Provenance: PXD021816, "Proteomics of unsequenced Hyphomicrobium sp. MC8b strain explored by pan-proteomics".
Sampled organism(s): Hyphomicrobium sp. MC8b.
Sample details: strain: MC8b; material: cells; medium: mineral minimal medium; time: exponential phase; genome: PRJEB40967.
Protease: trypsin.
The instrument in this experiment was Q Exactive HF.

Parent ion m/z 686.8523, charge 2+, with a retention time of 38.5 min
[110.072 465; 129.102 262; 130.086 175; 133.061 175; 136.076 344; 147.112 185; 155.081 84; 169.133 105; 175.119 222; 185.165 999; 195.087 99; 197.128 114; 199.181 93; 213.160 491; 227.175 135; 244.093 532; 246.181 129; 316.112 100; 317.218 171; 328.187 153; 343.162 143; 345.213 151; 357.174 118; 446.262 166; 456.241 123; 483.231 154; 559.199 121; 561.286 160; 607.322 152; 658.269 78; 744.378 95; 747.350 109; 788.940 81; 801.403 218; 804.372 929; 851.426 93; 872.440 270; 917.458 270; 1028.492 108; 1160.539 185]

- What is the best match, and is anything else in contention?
  LVDQIGGEDEAVK, 99%

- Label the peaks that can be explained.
  129.102 y1-H2O | 130.086 y1-NH3 | 147.112 y1 | 185.165 a2 | 213.160 b2 | 244.093 internal-DQ | 246.181 y2 | 316.112 internal-DEA | 317.218 y3 | 328.187 b3 | 343.162 internal-VDQ | 357.174 internal-DQI | 446.262 y4 | 456.241 b4 | 561.286 y5 | 747.350 y7 | 804.372 y8 | 917.458 y9 | 1028.492 y10-NH3 | 1160.539 y11

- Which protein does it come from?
  Signal peptide peptidase SppA, 36K type (HYPDE_34598, N0BDN1, Hyphomicrobium denitrificans), residues 249 to 261.

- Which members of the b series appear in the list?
  b2, b3 and b4.

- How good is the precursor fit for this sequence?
  Theory gives m/z 686.8514; the error is then +1.4 ppm.